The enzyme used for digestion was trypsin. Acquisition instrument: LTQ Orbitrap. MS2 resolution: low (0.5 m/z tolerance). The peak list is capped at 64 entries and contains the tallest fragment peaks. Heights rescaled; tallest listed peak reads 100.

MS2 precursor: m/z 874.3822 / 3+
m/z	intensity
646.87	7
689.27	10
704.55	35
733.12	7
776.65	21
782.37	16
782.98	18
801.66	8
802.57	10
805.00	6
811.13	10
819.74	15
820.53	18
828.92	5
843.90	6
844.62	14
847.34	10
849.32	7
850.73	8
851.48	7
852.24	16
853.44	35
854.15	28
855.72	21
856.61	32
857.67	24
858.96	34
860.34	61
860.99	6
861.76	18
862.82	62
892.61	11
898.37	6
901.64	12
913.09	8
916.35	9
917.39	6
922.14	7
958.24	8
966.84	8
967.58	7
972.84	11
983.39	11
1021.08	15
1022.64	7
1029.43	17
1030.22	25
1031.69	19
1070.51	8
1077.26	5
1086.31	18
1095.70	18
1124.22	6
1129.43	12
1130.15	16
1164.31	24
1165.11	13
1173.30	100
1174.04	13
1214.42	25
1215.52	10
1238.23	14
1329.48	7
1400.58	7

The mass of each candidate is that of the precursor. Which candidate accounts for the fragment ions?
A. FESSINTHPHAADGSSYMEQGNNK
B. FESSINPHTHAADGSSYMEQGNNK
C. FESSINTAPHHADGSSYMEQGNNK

A; FESSINTHPHAADGSSYMEQGNNK. Match counts for b and y ions: 27 for A, 25 for B and 25 for C.

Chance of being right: 0.99
Assigned peaks: 646.87 [b12++], 689.27 [y6], 704.55 [b13++], 733.12 [b14++], 776.65 [b15++ or y22-H2O+++], 805.00 [y15++], 853.44 [y16++], 892.61 [b17-H2O++], 898.37 [b8-H2O], 901.64 [b17++], 916.35 [b8], 917.39 [b8 M+1], 922.14 [y17++], 966.84 [b18++], 972.84 [y18++], 983.39 [y8], 1029.43 [y19++], 1031.69 [b19++], 1070.51 [y9], 1086.31 [y20++ or b20-H2O++], 1095.70 [b20++], 1124.22 [b21++], 1129.43 [y21++], 1173.30 [y22++], 1214.42 [y11], 1215.52 [y11 M+1], 1238.23 [b23++], 1329.48 [y12], 1400.58 [y13]